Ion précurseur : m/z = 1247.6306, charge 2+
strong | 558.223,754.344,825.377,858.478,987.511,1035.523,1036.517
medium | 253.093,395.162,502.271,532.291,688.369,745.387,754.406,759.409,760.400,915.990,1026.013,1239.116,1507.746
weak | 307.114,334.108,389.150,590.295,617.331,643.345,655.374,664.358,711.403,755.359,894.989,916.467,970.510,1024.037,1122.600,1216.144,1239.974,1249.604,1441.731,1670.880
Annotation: 987.511: b10+, 754.344: y7+, 825.377: y8+, 858.478: b9+, 1035.523: y10+, 558.223: y5+, 759.409: b8+, 688.369: b7+, 1507.746: y14+, 502.271: int. PVYAA, 1239.116: precursor-NH3++, 395.162: y4+, 617.331: b6+, 1441.731: b14-H2O+
Matches: {"IVAFADAAVEPIDFPIAPVYAASM(+15.99)": 0.90}
Modifications: oxidation on M24 | Molecular formula: C117H176N24O34S | Calculated mass: 2493.2502 Da | Precursor error: -1.4 ppm | Intensity explained: 60% | Bonds covered: 10 of 23 | Source protein: Acetyl-CoA acetyltransferase, mitochondrial (ACAT1, P24752) | Measured neutral mass: 2493.247 Da | Residues the ladder does not order: I1-D6, P11-F14, P15-I16, P18-V19, A21-M24

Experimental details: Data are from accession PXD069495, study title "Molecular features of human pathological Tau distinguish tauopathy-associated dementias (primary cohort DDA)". The sample material stems from Homo sapiens. The enzyme used for digestion was trypsin. The instrument used was timsTOF Pro.